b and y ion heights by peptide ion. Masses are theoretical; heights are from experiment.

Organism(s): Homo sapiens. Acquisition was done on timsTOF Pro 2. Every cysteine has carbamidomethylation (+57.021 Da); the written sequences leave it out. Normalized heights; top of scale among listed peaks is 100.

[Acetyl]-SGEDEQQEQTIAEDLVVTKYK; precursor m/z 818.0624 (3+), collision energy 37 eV
310.18, 30 y2 / 316.11, 40 b3 / 431.14, 100 b4 / 438.27, 21 y3 / 539.32, 60 y4
560.18, 38 b5 / 583.33, 50 y10^2+ / 638.39, 40 y5 / 639.87, 62 y11^2+ / 688.24, 47 b6
690.39, 43 y12^2+ / 737.46, 48 y6 / 754.42, 52 y13^2+ / 816.30, 22 b7 / 818.94, 41 y14^2+
850.54, 28 y7 / 882.97, 58 y15^2+ / 945.34, 28 b8 / 947.00, 74 y16^2+ / 965.57, 27 y8
1011.52, 75 y17^2+ / 1069.04, 50 y18^2+ / 1073.40, 31 b9 / 1094.61, 11 y9 / 1133.56, 44 y19^2+
1162.07, 32 y20^2+ / 1165.65, 4 y10 / 1174.45, 25 b10 / 1278.73, 5 y11 / 1287.53, 37 b11
1379.78, 19 y12

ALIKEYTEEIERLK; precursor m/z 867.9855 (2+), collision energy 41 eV
298.21, 100 b3 / 416.30, 51 y3 / 545.34, 62 y4 / 555.35, 69 b5 / 658.42, 49 y5
718.41, 36 b6 / 787.47, 80 y6 / 819.46, 61 b7 / 916.51, 37 y7 / 948.50, 19 b8
1017.56, 67 y8 / 1180.62, 34 y9 / 1309.66, 39 y10 / 1437.76, 24 y11

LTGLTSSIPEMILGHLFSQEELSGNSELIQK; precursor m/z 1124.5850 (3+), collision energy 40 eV
385.24, 60 b4 / 486.29, 58 b5 / 501.34, 71 y4 / 773.44, 67 b8 / 781.39, 73 y14^2+
905.99, 57 b17^2+ / 949.51, 56 b18^2+ / 975.51, 33 y9 / 1008.51, 37 y18^2+ / 1013.54, 57 b19^2+
1088.59, 27 y10 / 1142.58, 52 b21^2+ / 1199.12, 46 b22^2+ / 1217.64, 40 y11 / 1242.64, 100 b23^2+
1243.66, 42 b12 / 1300.16, 50 y23^2+ / 1443.73, 55 y26^2+ / 1494.26, 66 y27^2+ / 1613.32, 59 b30^2+

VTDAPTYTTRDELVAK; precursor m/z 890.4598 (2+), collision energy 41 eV
316.15, 99 b3 / 317.22, 94 y3 / 387.19, 97 b4 / 430.30, 89 y4 / 559.34, 100 y5
585.29, 69 b6 / 830.47, 88 y7 / 1032.57, 57 y9 / 1221.57, 65 b11 / 1393.73, 79 y12
1463.70, 54 b13 / 1562.77, 42 b14 / 1579.80, 38 y14

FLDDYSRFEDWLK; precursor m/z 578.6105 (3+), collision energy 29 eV
260.20, 24 y2 / 261.16, 24 b2 / 376.19, 19 b3 / 446.28, 6 y3 / 561.30, 18 y4
622.31, 20 y9^2+ / 679.82, 26 y10^2+ / 737.34, 100 y11^2+ / 737.82, 17 b11^2+ / 793.88, 29 y12^2+
794.36, 26 b12^2+ / 1080.55, 16 y8

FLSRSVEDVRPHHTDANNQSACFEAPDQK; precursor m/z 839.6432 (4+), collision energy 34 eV
487.25, 81 y4 / 558.29, 16 y5 / 640.78, 98 y11^2+ / 690.39, 28 b6 / 697.80, 100 y12^2+
712.38, 97 b12^2+ / 780.91, 60 b13^2+ / 834.40, 83 y7 / 924.46, 67 b16^2+ / 934.46, 20 b8
981.48, 80 b17^2+ / 994.43, 71 y8 / 1038.50, 68 b18^2+ / 1065.47, 41 y9 / 1152.50, 42 y10
1181.57, 7 b21^2+ / 1280.56, 64 y11 / 1394.60, 41 y12